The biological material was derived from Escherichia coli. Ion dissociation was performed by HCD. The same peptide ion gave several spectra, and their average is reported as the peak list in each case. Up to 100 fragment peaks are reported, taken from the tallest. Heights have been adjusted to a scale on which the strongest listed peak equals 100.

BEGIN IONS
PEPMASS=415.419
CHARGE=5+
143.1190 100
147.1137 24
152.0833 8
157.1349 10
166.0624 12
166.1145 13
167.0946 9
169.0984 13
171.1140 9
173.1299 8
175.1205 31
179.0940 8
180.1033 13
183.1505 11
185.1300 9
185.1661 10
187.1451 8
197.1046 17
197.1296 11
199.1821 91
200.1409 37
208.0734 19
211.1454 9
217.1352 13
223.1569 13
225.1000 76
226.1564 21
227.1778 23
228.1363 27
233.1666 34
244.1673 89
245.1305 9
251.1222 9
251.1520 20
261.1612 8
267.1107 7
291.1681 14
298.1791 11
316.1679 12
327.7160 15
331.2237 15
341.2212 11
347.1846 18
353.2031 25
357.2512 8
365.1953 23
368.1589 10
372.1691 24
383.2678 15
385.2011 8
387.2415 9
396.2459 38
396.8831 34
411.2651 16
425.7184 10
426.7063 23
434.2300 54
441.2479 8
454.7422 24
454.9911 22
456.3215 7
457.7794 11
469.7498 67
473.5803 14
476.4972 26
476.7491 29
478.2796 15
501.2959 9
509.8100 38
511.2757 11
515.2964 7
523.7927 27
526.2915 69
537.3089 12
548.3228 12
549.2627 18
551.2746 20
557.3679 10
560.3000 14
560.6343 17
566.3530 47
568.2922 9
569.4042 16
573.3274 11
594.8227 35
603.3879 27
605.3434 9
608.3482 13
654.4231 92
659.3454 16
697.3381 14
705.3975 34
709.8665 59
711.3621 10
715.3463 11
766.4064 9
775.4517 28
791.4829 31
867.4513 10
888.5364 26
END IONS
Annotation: 175.12: y1, 331.22: y2, 166.11: y2++, 867.45: y6, 434.23: y6++, 469.75: y7++, 526.29: y8++, 594.82: y9++, 396.88: y9+++, 659.35: y10++, 709.87: y11++, 473.58: y11+++, 766.41: y12++, 511.28: y12+++, 560.30: y13+++, 171.11: b2, 425.72: y6-NH3++, 143.12: a2, 316.17: internal APF, 368.16: internal TEH, 372.17: internal SHF, 560.63: y13+++ isotope
Proposed peptides:
  GISHFITEHIAPFYERR: 0.99
Modified residues: none
Chemical formula: C96H141N27O25
Intensity explained: 29%
Bonds covered: 11 of 16
Source protein: Protein SseB (sseB, P0AFZ1)
Residues: 228-244
Stretches of unproven order: G1-I2, S3-H4, P12-E15